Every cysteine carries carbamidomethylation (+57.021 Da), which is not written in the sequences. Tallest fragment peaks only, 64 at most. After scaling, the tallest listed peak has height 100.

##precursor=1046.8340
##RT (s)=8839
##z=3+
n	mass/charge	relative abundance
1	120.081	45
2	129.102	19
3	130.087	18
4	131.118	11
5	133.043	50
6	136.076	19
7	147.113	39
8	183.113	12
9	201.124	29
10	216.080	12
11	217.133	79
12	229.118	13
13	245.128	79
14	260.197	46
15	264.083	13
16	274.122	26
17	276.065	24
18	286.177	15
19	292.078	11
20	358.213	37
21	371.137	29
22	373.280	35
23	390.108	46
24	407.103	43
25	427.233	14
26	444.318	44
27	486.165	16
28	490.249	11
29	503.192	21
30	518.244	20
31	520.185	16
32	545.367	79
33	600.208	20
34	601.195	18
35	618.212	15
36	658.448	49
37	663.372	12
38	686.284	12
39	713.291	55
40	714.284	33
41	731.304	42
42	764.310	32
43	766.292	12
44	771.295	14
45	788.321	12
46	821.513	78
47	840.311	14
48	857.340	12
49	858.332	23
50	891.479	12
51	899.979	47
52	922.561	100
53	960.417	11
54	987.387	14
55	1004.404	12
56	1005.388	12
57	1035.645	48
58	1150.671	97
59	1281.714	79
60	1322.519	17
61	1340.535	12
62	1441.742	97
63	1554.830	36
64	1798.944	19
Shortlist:
* EVCDNLGSFSSGSPFLCMDLTYITALLK, 99%
Modifications: only the fixed ones; Calculated mass: 3137.4759 Da; Precursor error: +1.3 ppm; Explained intensity: 89%; Backbone bonds with an ion: 18 of 27; Species: Mus musculus; Order not shown by the fragments: E1-V2, C3-N5, S8-S13, P14-F15
Marked peaks: [(147.11, "y1"), (260.20, "y2"), (373.28, "y3"), (444.32, "y4"), (545.37, "y5"), (658.45, "y6"), (821.51, "y7"), (922.56, "y8"), (1035.65, "y9"), (1150.67, "y10"), (1281.71, "y11"), (1441.74, "y12"), (1554.83, "y13"), (1798.94, "y15"), (899.98, "y15^2"), (229.12, "b2"), (618.21, "b5"), (731.30, "b6"), (788.32, "b7"), (1340.54, "b13"), (129.10, "y1-18"), (130.09, "y1-17"), (371.14, "b3-18"), (486.17, "b4-18"), (600.21, "b5-18"), (601.20, "b5-17"), (713.29, "b6-18"), (771.30, "b7-17"), (857.34, "b8-18"), (858.33, "b8-17"), (1004.40, "b9-18"), (201.12, "a2"), (217.13, "int(PF-28)"), (245.13, "int(PF)"), (264.08, "int(CM-28)"), (274.12, "int(LC)"), (276.07, "int(CD)"), (286.18, "int(ITA)"), (292.08, "int(CM)"), (358.21, "int(PFL)"), (390.11, "int(CDN)"), (407.10, "int(CMD)"), (503.19, "int(CDNL)"), (518.24, "int(PFLC)"), (764.31, "int(PFLCMD)"), (120.08, "imm. F"), (133.04, "imm. C(cam)"), (136.08, "imm. Y")]

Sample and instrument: Species: Mus musculus. Experimental condition: genotype: wild type; material: kidney; extract: integral membrane fraction (carbonate-extracted); time: adult. The protease used was trypsin.